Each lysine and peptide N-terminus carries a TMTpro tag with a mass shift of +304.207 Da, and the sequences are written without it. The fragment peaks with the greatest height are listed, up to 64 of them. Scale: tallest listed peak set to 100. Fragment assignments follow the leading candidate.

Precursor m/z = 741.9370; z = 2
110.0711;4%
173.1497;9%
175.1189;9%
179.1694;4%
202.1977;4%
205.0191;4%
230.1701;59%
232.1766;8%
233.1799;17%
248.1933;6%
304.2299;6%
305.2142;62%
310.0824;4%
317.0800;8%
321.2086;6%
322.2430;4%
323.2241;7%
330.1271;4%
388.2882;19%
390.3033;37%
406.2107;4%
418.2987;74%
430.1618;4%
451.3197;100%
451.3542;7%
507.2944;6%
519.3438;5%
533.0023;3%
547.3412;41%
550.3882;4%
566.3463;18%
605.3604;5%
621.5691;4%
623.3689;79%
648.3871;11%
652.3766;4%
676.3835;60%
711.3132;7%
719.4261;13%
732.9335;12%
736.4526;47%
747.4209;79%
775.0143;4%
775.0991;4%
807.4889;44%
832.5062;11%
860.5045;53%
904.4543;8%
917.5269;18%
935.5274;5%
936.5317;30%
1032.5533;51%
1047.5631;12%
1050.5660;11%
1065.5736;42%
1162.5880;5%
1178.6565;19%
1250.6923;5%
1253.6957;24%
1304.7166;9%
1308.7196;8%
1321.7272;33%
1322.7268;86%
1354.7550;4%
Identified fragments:
- 305.2142: intact tag
- 330.1271: int EEA
- 390.3033: a1+
- 418.2987: b1+
- 451.3197: y1+
- 519.3438: a2+
- 547.3412: b2+
- 566.3463: y2+
- 605.3604: y3-H2O+
- 623.3689: y3+
- 648.3871: a3+
- 676.3835: b3+
- 719.4261: y4-NH3+
- 732.9335: precursor-H2O++
- 736.4526: y4+
- 747.4209: b4+
- 807.4889: y5+
- 832.5062: a5+
- 860.5045: b5+
- 917.5269: b6+
- 936.5317: y6+
- 1032.5533: b7+
- 1047.5631: y7-H2O+
- 1065.5736: y7+
Likeliest peptide: IEEALGDK
Reliability: 0.99
Modified residues: only the fixed ones; Elemental formula: C53[13C]14H113N11[15N]4O21; Calculated monoisotopic mass: 1481.8587 Da; Matched intensity: 67%; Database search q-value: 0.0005; Organism: Mus musculus; Order taken from the database: none

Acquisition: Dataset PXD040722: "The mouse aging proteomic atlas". The sample was taken from Mus musculus. Sample conditions: strain: C57BL/6J; genotype: wild type; mixed in run: ages 6, 15, 24 and 30 months. Proteins were cut into peptides with trypsin. Instrument = Orbitrap Fusion Lumos.